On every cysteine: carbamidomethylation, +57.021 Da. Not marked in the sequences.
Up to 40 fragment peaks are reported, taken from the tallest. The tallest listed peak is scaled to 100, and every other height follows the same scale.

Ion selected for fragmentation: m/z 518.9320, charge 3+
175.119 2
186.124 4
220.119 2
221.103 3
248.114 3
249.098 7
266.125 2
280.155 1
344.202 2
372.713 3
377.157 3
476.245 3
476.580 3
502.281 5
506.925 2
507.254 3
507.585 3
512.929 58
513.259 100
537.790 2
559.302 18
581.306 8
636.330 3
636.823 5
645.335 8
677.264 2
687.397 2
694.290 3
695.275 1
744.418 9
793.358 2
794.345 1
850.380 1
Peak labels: 175.119 (y1) | 186.124 (int. GK) | 248.114 (b2-H2O) | 249.098 (b2-NH3) | 266.125 (b2) | 280.155 (y5^2+) | 344.202 (y6^2+) | 372.713 (y7^2+) | 377.157 (b3-NH3) | 476.245 (y14^3+) | 476.580 (y14^3+ isotope) | 502.281 (y4) | 512.929 (precursor-H2O^3+) | 513.259 (precursor-NH3^3+) | 537.790 (y11^2+) | 559.302 (y5) | 581.306 (y12^2+) | 636.330 (y13-H2O^2+) | 636.823 (y13-NH3^2+) | 645.335 (y13^2+) | 687.397 (y6) | 694.290 (b7-H2O) | 695.275 (b7-NH3) | 744.418 (y7) | 793.358 (b8-H2O) | 794.345 (b8-NH3) | 850.380 (b9-H2O)
Top candidate: QHQSSSGVGKGPVMR [0.99]
Modified residues: none
Chemical formula: C63H107N23O21S
Matched intensity: 95%
Bonds covered: 9 of 14
Taxon: Chlamydomonas reinhardtii
Order not shown by the fragments: S5-V8, P12-M14

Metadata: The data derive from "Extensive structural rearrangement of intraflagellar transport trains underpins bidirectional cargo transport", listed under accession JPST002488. The specimen is from Chlamydomonas reinhardtii. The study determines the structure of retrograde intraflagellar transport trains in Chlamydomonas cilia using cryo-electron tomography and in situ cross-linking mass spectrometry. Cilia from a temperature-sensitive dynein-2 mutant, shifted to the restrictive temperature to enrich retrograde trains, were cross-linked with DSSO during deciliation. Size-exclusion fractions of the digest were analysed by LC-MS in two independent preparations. The sample: strain: CC-4422 (dhc1b-3, mt+); genotype: dhc1b-3 temperature-sensitive dynein-2 heavy chain mutant; material: cilia; treatment: 34 °C for 10 hours, in situ DSSO cross-linking; medium: Tris-acetate-phosphate (TAP); extract: DSSO cross-linked peptides, size exclusion chromatography fraction; fraction: SEC B12. Enzymatic digestion was performed using trypsin. Instrument used: Orbitrap Eclipse.